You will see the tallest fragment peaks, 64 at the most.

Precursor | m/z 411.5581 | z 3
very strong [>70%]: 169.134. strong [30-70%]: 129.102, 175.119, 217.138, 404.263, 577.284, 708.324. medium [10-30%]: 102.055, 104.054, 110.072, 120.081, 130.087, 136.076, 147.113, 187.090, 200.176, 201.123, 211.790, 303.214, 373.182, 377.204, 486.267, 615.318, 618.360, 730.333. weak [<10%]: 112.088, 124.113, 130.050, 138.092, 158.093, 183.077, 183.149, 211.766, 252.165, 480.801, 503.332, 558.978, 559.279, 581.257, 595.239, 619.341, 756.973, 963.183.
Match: SRELEDVTKR
Certainty: 0.99
Modifications: none | Monoisotopic mass: 1231.6521 Da | Precursor mass error: +0.3 ppm | Share of listed intensity explained: 28% | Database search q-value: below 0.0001 | From protein: Chromosome partition protein Smc (smc, P51834) | Protein positions: 676-685 | Organism: Bacillus subtilis | Residues whose order the peaks leave open: S1-E3
Peak labels:
* 175.12 = y1
* 303.21 = y2
* 404.26 = y3
* 503.33 = y4
* 252.17 = y4²⁺
* 618.36 = y5
* 373.18 = b3
* 486.27 = b4
* 615.32 = b5
* 730.33 = b6
* 158.09 = y1-NH3
* 102.06 = imm(E)
* 112.09 = imm(R-NH3)

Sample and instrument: The sample was obtained from Bacillus subtilis subsp. subtilis str. 168. The sample: strain: 168. Digestion was done with trypsin. Measured on Q Exactive.